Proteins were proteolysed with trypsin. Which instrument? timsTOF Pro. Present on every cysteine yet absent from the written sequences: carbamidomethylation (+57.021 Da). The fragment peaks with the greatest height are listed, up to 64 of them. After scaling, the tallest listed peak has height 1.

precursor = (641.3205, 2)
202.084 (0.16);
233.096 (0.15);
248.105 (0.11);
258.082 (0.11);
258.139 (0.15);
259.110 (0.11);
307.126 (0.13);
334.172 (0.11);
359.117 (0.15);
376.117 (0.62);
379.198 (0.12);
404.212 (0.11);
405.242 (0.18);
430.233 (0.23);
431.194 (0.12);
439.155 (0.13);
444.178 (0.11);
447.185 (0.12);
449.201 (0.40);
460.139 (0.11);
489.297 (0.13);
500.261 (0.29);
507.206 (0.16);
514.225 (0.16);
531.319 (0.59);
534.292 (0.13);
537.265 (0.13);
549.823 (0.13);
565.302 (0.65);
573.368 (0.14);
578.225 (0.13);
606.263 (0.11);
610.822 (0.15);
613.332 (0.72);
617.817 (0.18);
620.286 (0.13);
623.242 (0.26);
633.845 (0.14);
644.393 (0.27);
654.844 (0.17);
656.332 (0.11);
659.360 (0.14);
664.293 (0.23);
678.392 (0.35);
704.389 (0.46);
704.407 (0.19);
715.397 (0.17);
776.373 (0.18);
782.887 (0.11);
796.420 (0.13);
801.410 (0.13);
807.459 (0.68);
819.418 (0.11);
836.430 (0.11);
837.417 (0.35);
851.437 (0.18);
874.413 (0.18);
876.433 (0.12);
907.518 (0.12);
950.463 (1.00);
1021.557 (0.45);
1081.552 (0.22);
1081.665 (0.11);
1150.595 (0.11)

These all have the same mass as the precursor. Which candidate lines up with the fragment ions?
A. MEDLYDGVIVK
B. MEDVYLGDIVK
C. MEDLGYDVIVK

Selected: B, MEDVYLGDIVK. Matched b and y ions: 3 for A, 6 for B and 4 for C.

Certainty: 99%
Interpreted peaks:
- a2+, 233.096
- b3+, 376.117
- internal YLGD, 449.201
- internal EDVY, 507.206
- y5+, 531.319
- y6+, 644.393
- y7+, 807.459
- y9+, 1021.557
- y10+, 1150.595